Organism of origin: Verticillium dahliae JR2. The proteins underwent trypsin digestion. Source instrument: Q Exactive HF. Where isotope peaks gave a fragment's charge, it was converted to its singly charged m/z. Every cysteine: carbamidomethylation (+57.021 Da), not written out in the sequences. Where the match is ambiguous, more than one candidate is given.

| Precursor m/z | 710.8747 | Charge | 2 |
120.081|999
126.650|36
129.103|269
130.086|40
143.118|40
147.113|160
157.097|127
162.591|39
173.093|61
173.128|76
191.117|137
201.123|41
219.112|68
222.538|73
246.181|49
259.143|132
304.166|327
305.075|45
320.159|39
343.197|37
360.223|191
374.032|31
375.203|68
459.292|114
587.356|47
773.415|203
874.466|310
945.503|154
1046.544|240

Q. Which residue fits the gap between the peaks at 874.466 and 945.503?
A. Taking the difference yields 71.037, in agreement with alanine (A), residue mass 71.037.

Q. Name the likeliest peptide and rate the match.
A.
1) GVFATATGEQVNVK - 0.99

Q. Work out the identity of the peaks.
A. 120.081 -> F immonium, 129.103 -> a2, 130.086 -> y1-NH3, 147.113 -> y1, 157.097 -> b2, 173.093 -> internal AT, 191.117 -> internal FA-CO, 219.112 -> internal FA, 246.181 -> y2, 304.166 -> b3, 320.159 -> internal FAT, 343.197 -> y3-NH3, 360.223 -> y3, 375.203 -> b4, 459.292 -> y4, 587.356 -> y5, 773.415 -> y7, 874.466 -> y8, 945.503 -> y9, 1046.544 -> y10

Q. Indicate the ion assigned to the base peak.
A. m/z 120.081 represents F immonium, namely the immonium ion of phenylalanine.

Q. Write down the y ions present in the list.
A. y1, y2, y3, y4, y5, y7, y8, y9 and y10.

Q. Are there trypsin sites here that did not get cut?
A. It has none.